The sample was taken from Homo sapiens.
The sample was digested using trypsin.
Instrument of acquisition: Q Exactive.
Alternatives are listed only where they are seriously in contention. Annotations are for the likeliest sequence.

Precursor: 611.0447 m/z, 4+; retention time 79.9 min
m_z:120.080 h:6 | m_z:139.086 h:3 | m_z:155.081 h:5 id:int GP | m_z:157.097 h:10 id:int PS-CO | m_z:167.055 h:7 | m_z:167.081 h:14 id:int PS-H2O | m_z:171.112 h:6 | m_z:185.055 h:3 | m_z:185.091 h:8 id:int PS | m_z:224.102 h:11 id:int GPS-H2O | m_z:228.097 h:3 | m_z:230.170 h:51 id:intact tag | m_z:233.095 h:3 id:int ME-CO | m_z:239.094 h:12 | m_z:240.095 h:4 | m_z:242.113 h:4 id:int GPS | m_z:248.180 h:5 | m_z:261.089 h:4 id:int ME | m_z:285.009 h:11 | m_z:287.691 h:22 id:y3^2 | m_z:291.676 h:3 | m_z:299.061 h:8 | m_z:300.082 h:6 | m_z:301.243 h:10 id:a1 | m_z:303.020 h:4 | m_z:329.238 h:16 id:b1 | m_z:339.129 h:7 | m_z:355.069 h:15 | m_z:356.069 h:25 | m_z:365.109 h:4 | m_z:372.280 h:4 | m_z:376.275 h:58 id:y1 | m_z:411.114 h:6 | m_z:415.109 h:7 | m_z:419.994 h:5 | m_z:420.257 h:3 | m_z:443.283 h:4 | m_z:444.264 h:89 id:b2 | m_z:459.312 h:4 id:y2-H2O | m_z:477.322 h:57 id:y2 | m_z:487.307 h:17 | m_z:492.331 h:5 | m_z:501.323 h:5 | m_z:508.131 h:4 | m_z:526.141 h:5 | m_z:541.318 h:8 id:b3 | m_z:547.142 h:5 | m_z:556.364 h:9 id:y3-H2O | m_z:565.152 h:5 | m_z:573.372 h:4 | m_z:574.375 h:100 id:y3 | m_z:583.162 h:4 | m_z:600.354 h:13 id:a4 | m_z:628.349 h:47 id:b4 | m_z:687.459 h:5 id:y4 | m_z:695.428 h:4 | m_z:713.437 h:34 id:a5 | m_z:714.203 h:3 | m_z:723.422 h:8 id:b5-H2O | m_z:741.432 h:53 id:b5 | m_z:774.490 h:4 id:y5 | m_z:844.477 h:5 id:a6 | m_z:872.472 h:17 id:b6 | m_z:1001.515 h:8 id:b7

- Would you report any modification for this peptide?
  Yes, the peptide is modified: a TMT 6/10/11-plex tag on the N-terminus, phosphorylation on S9 and a TMT 6/10/11-plex tag on K18.

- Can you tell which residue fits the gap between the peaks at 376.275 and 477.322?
  A residue mass of 101.048, that of threonine (T), matches the observed gap of 101.047.

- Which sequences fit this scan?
  (tmt)-VDPSLMEDS(ph)DDGPSLPTK(tmt) (90%); or (tmt)-VDPSLMEDSDDGPS(ph)LPTK(tmt) (10%)
Too few site-determining ions to place the modification firmly.

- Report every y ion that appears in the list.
  y1, y2, y3, y4 and y5.

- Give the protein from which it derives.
  Protein RER1 (RER1, O15258), residues 87 to 104.

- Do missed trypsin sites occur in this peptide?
  Missed cleavages: none.

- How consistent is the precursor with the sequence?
  The calculated m/z comes out at 611.0444, for an error of +0.4 ppm.